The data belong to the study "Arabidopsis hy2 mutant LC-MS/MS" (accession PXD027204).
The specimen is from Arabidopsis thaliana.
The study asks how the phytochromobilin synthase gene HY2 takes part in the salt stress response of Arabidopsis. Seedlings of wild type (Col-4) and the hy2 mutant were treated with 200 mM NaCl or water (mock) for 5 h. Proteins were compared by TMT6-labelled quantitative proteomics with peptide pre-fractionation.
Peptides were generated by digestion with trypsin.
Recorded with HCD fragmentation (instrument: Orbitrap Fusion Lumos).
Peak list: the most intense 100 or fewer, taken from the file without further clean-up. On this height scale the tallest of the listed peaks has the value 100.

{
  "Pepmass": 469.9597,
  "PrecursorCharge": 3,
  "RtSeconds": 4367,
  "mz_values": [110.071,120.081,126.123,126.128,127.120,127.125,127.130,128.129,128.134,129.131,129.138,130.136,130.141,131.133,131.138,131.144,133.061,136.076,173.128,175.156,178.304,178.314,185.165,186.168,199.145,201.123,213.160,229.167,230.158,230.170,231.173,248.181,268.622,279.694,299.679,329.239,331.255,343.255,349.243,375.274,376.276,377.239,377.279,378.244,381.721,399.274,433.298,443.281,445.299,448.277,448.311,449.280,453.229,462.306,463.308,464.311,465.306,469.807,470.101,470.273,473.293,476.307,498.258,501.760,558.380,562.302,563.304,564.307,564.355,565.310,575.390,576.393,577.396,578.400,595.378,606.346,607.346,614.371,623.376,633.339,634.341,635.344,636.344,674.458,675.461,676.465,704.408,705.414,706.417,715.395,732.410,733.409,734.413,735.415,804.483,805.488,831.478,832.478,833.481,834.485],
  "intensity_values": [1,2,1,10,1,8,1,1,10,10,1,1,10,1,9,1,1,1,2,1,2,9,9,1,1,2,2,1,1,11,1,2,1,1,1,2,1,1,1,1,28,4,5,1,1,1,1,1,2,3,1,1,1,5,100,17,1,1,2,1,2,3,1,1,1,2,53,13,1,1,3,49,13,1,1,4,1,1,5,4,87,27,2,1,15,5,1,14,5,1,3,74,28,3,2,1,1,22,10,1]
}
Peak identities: 376.276 [y1+ +K(tmt)], 463.308 [y2+ +S], 576.393 [y3+ +I], 675.461 [y4+ +V], 377.239 [b1+ +(tmt)-F], 448.277 [b2+ +A], 563.304 [b3+ +D], 634.341 [b4+ +A], 733.409 [b5+ +V], 832.478 [b6+ +V], 445.299 [y2-H2O+], 558.380 [y3-H2O+], 279.694 [y3-H2O++], 715.395 [b5-H2O+], 349.243 [a1+], 606.346 [a4+], 705.414 [a5+], 804.483 [a6+], 173.128 [IS-CO internal], 185.165 [VI-CO internal], 199.145 [VV internal], 201.123 [IS internal], 213.160 [VI internal], 120.081 [imm(F)], 230.170 [cleaved tag], 126.123 [reporter ion], 126.128 [reporter ion], 127.120 [reporter ion], 127.125 [reporter ion], 127.130 [reporter ion], 128.129 [reporter ion], 128.134 [reporter ion], 129.131 [reporter ion], 129.138 [reporter ion], 130.136 [reporter ion], 130.141 [reporter ion], 131.133 [reporter ion], 131.138 [reporter ion], 131.144 [reporter ion], 186.168 [VI-CO internal 13C], 231.173 [cleaved tag 13C], 377.279 [y1+ 13C], 378.244 [b1+ 13C], 449.280 [b2+ 13C], 464.311 [y2+ 13C], 564.307 [b3+ 13C], 565.310 [b3+ 13C2], 577.396 [y3+ 13C], 578.400 [y3+ 13C2], 607.346 [a4+ 13C], 635.344 [b4+ 13C], 636.344 [b4+ 13C2], 676.465 [y4+ 13C], 706.417 [a5+ 13C], 734.413 [b5+ 13C], 735.415 [b5+ 13C2], 805.488 [a6+ 13C], 833.481 [b6+ 13C], 834.485 [b6+ 13C2]
Peptide: (tmt)-FADAVVISK(tmt) [0.99]
Modified residues: a TMT 6/10/11-plex tag on the N-terminus and a TMT 6/10/11-plex tag on K9; Calculated monoisotopic mass: 1406.8539 Da; Error: +2.4 ppm; Share of listed intensity explained: 91%; Bonds covered: 8 of 8; Precursor neutral mass: 1406.857 Da; Residues whose order the peaks leave open: none